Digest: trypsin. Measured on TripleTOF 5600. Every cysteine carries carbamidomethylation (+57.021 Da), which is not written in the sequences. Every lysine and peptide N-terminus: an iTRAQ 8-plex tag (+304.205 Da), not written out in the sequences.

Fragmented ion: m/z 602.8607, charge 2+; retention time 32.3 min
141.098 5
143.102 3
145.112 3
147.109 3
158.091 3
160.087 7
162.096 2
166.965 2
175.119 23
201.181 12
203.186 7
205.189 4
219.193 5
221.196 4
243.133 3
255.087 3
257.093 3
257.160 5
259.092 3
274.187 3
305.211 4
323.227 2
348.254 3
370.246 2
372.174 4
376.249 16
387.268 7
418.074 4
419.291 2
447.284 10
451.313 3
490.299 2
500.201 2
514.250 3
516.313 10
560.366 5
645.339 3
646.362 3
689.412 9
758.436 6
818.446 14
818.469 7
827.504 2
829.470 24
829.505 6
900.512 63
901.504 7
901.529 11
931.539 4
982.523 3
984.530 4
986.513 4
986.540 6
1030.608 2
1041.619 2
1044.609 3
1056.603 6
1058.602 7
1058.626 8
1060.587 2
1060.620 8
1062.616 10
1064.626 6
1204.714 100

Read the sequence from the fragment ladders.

Precursor m/z = 602.8607, charge = 2+, neutral mass = 1203.707 Da.

y ions in order from the C-terminus, measured from water plus a proton (19.018):
y1 175.119: +156.101 = R
y2 274.187: +99.068 = V
y3 387.268: +113.081 = L/I
y4 516.313: +129.045 = E
y6 758.436: +242.123 = possibly E + L/I (order not shown)
y7 829.470: +71.034 = A
Intact peptide (MH+) less the final y ion: 375.24 = A with the terminal +304.21

b series, read from the N-terminus, starting from a proton (1.007):
b1 376.249: +375.242 = A with the terminal +304.21
b2 447.284: +71.035 = A
b3 560.366: +113.082 = L/I
b4 689.412: +129.046 = E
b6 931.539: +242.127 = possibly E + L/I (order not shown)
b7 1030.608: +99.069 = V
Between the last b ion and the whole peptide (MH+ - H2O): 156.10 = R

The matched sequence, AALEELVR, has a theoretical mass of 1203.713 Da. Note that the steps do not separate L from I.

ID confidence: almost certain, 99%
Annotation: 158.091 is y1-NH3 | 175.119 is y1 | 257.160 is y2-NH3 | 274.187 is y2 | 305.211 is tag ion | 348.254 is a1 | 370.246 is y3-NH3 | 372.174 is int(LEE) | 376.249 is b1 | 387.268 is y3 | 419.291 is a2 | 447.284 is b2 | 516.313 is y4 | 560.366 is b3 | 689.412 is b4 | 758.436 is y6 | 829.470 is y7 | 931.539 is b6 | 1030.608 is b7 | 1204.714 is precursor